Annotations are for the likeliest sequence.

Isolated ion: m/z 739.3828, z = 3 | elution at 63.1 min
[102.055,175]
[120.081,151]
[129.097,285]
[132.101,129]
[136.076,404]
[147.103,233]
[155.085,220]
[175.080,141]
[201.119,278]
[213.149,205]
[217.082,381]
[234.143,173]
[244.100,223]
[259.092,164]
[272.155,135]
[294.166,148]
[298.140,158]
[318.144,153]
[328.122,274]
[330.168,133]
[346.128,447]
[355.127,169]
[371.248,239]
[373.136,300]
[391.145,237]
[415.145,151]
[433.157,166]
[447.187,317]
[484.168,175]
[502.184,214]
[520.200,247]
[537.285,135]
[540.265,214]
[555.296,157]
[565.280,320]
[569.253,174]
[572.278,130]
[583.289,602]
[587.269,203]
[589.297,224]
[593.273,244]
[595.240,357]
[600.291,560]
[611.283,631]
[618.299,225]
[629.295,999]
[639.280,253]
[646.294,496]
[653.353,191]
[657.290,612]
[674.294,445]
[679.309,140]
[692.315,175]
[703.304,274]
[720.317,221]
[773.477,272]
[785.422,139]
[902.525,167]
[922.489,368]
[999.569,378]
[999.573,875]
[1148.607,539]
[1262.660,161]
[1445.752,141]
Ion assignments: {"y9": 999.573, "imm. Y": 136.076, "y7": 773.477, "b6": 587.269, "a1": 102.055, "b6-H2O": 569.253, "y2": 234.143, "y8": 902.525, "b3-H2O": 298.140, "y13": 1445.752}
Peptide: EVSDGVIAPGYEPEALEILSK
Chance of being right: 90%
Other candidates: nothing close
Mods: none | Monoisotopic mass: 2215.1260 Da | Explained intensity: 15% | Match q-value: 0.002 | Order taken from the database: E1-V6, I7-A8, P9-E12, A15-L19, S20-K21

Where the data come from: The digesting enzyme was trypsin.